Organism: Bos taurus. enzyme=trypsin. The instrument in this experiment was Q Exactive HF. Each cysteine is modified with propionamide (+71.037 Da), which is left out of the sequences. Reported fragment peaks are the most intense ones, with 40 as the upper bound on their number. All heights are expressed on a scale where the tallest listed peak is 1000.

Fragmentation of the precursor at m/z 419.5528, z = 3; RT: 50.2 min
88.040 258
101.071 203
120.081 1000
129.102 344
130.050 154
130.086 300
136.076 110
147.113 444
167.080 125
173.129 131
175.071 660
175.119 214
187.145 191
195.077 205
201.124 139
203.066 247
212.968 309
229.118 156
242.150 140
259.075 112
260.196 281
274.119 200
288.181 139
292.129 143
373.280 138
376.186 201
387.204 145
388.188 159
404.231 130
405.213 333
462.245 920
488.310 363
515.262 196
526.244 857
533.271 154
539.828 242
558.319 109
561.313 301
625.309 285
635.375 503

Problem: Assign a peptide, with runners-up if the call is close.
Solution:
  QYLQVVGM[Oxidation]FR, probability 99%

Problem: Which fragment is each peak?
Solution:
101.071 a1
120.081 imm. F
136.076 imm. Y
175.119 y1
274.119 b2-H2O
292.129 b2
387.204 b3-H2O
388.188 b3-NH3
405.213 b3
462.245 y4-CH4SO
515.262 b4-H2O
526.244 y4
533.271 b4
561.313 y5-CH4SO
625.309 y5

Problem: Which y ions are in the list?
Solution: y1, y4 and y5.

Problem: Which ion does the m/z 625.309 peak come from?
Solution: The identity of the m/z 625.309 peak is y5: the last 5 residues (VGMFR), charge 1+.

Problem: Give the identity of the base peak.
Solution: Ion: imm. F. m/z: 120.081. Corresponds to the immonium ion of phenylalanine.

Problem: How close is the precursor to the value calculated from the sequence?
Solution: The expected m/z is 419.5534, making the error -1.4 ppm.